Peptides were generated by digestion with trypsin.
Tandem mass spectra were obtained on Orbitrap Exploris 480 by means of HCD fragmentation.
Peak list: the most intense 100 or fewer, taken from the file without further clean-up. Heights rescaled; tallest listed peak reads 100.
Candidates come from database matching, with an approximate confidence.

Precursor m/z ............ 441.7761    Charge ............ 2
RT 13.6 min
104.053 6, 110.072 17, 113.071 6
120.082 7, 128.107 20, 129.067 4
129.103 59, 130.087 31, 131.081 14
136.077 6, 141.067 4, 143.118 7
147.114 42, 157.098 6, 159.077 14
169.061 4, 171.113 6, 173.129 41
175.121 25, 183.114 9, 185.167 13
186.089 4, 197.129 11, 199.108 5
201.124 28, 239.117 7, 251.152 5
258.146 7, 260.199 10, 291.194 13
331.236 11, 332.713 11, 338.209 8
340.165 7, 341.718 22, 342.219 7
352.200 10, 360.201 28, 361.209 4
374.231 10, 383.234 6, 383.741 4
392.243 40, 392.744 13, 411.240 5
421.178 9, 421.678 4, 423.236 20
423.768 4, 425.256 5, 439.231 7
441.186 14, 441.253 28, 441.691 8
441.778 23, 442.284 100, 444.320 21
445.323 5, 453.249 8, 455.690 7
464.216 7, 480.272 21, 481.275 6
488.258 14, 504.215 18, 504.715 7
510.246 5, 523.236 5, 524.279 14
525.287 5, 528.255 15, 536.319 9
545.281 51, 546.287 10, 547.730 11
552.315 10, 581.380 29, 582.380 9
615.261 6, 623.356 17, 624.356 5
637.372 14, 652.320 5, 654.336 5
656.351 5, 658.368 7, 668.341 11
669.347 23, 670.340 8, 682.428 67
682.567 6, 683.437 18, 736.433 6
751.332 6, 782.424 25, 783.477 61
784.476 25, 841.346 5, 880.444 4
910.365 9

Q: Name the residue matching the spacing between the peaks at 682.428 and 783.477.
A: Between the peaks lies a gap of 101.049, matching threonine (T), for which the residue mass is 101.048.

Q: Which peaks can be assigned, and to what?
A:
y1 147.114
y2 260.199
y3 331.236
y4 444.320
y5 581.380
y5(2+) 291.194
y6 682.428
y6(2+) 341.718
y7 783.477
y7(2+) 392.243
b2 201.124
b4 439.231
b5 552.315
b6 623.356
b7 736.433
y1-18 129.103
y1-17 130.087
y6-18(2+) 332.713
y7-18(2+) 383.234
b2-18 183.114
a2 173.129
a4 411.240
precursor(2+) 441.778
TTH internal 340.165
THL internal 352.200
THLA internal 423.236
TTHL internal 453.249
imm H 110.072
y6(2+)+i 342.219
y7(2+)+i 392.744
y4+i 445.323
y5+i 582.380
b6+i 624.356
y6+i 683.437
y7+i 784.476

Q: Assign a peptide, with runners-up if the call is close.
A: VTTHLALK
Certainty: confident

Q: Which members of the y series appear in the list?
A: y1, y2, y3, y4, y5, y6 and y7.